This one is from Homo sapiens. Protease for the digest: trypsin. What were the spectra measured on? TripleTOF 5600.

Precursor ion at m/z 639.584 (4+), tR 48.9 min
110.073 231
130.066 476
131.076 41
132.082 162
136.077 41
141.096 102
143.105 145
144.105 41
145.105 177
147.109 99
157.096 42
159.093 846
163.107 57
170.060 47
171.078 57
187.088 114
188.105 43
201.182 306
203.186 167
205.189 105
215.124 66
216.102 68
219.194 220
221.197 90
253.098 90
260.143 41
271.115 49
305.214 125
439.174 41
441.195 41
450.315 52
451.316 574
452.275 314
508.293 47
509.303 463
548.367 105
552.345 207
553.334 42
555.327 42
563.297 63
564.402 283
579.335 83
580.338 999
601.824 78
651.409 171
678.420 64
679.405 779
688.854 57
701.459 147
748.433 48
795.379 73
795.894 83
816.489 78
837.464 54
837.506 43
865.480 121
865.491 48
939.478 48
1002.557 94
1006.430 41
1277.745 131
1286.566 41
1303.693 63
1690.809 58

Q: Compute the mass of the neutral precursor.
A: A neutral mass of 2554.307 Da follows from (m/z − 1.00728) × 4.

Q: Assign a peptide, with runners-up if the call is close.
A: [iTRAQ8plex]-FGAVWTGDNTAEWDHLK[iTRAQ8plex]
Assignment confidence: 0.99
Alternative assignments: -

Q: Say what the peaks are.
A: imm H 110.07, imm W 159.09, whole tag 305.21, int(WDH) 439.17, y1+ 451.32, b1+ 452.28, b2+ 509.30, a3+ 552.35, y2+ 564.40, b3+ 580.34, y7++ 601.82, a4+ 651.41, b4+ 679.41, y3+ 701.46, y4+ 816.49, b5+ 865.49, y5+ 1002.56, y8+ 1303.69, y12+ 1690.81